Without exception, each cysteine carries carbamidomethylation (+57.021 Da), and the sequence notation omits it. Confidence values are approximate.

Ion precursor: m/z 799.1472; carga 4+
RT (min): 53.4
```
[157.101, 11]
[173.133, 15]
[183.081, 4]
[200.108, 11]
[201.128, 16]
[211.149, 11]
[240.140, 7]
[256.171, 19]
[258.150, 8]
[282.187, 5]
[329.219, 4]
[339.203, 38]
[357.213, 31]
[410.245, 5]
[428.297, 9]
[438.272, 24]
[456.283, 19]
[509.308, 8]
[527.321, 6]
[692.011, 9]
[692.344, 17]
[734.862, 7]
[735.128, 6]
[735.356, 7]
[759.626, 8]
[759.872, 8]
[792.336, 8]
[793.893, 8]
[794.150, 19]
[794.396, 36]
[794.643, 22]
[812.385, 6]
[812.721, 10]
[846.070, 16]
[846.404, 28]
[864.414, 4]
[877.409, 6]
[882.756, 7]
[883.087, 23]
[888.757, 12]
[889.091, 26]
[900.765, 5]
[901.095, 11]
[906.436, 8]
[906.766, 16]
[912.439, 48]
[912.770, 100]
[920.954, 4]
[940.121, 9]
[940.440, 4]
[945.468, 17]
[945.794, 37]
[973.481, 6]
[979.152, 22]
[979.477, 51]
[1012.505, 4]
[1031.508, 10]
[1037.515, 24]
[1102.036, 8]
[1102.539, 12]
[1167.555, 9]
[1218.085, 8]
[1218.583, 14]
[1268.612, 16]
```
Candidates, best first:
- VGVTVAQTTMEPHLLEACVRDVLNDTAPR picked at isotope +1, probability 0.25
- VGVTVAQTTMEPHLLEACVRDVLN[Deamidated]DTAPR, probability 0.25
- VGVTVAQ[Deamidated]TTMEPHLLEACVRDVLNDTAPR, probability 0.10
Observed mass: 3192.560 Da (M+1 peak)
What each peak is for the leading candidate: 256.17 = b3, 329.22 = a4, 339.20 = b4-H2O, 357.21 = b4, 438.27 = b5-H2O, 456.28 = b5, 509.31 = b6-H2O, 527.32 = b6, 734.86 = y13-H2O++, 735.36 = y13-NH3++, 794.40 = precursor-H2O++++, 794.64 = precursor-NH3++++

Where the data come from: The sample originates from Homo sapiens. The enzyme used for digestion was trypsin. Precursors were fragmented using HCD.